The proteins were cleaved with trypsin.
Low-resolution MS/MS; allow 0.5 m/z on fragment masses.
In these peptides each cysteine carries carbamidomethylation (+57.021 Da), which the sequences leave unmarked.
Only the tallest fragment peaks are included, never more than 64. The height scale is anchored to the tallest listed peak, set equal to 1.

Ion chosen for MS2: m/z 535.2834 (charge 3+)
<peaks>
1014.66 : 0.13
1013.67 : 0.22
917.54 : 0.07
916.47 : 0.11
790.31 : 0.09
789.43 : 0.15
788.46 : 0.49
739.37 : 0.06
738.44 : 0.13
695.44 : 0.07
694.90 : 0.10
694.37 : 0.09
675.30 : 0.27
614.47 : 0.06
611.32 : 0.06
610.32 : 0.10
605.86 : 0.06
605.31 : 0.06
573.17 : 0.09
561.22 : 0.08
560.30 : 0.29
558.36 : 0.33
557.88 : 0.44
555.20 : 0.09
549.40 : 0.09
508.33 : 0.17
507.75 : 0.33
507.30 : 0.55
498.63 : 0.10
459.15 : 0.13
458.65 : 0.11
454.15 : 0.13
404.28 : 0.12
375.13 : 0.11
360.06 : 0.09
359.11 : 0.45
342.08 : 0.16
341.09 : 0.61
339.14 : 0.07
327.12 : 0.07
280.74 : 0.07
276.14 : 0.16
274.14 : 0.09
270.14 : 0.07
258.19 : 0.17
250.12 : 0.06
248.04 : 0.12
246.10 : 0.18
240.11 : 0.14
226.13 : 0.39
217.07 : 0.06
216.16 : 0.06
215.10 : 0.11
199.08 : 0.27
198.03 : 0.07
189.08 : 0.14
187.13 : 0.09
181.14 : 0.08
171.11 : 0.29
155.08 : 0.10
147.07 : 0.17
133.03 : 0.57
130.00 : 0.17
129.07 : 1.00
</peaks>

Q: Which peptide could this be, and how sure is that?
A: ESCLTPKLDGVKEK, confident

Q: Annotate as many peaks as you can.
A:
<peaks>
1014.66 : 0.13 y9 isotope
1013.67 : 0.22 y9
917.54 : 0.07 y8 isotope
916.47 : 0.11 y8
790.31 : 0.09 ?
789.43 : 0.15 y7 isotope
788.46 : 0.49 y7
739.37 : 0.06 ?
738.44 : 0.13 ?
695.44 : 0.07 ?
694.90 : 0.10 ?
694.37 : 0.09 y12²⁺
675.30 : 0.27 y6
614.47 : 0.06 y11²⁺
611.32 : 0.06 ?
610.32 : 0.10 ?
605.86 : 0.06 ?
605.31 : 0.06 y11-H2O²⁺
573.17 : 0.09 b5-H2O
561.22 : 0.08 y5 isotope
560.30 : 0.29 y5
558.36 : 0.33 ?
557.88 : 0.44 y10²⁺
555.20 : 0.09 ?
549.40 : 0.09 ?
508.33 : 0.17 ?
507.75 : 0.33 ?
507.30 : 0.55 y9²⁺
498.63 : 0.10 ?
459.15 : 0.13 y8²⁺
458.65 : 0.11 ?
454.15 : 0.13 ?
404.28 : 0.12 y3
375.13 : 0.11 ?
360.06 : 0.09 b3-H2O isotope
359.11 : 0.45 b3-H2O
342.08 : 0.16 ?
341.09 : 0.61 ?
339.14 : 0.07 ?
327.12 : 0.07 ?
280.74 : 0.07 y5²⁺
276.14 : 0.16 y2
274.14 : 0.09 ?
270.14 : 0.07 ?
258.19 : 0.17 ?
250.12 : 0.06 ?
248.04 : 0.12 ?
246.10 : 0.18 ?
240.11 : 0.14 ?
226.13 : 0.39 ?
217.07 : 0.06 b2
216.16 : 0.06 ?
215.10 : 0.11 ?
199.08 : 0.27 b2-H2O
198.03 : 0.07 ?
189.08 : 0.14 a2
187.13 : 0.09 ?
181.14 : 0.08 ?
171.11 : 0.29 ?
155.08 : 0.10 ?
147.07 : 0.17 y1
133.03 : 0.57 ?
130.00 : 0.17 ?
129.07 : 1.00 y1-H2O
</peaks>

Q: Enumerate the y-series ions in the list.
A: y1, y2, y3, y5, y6, y7, y8, y9, y10, y11 and y12.

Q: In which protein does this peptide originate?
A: Albumin (Alb, P07724), residues 199 to 212.

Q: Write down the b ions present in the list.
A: b2.

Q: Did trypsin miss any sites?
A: The sequence shows 2: after K7 and K12.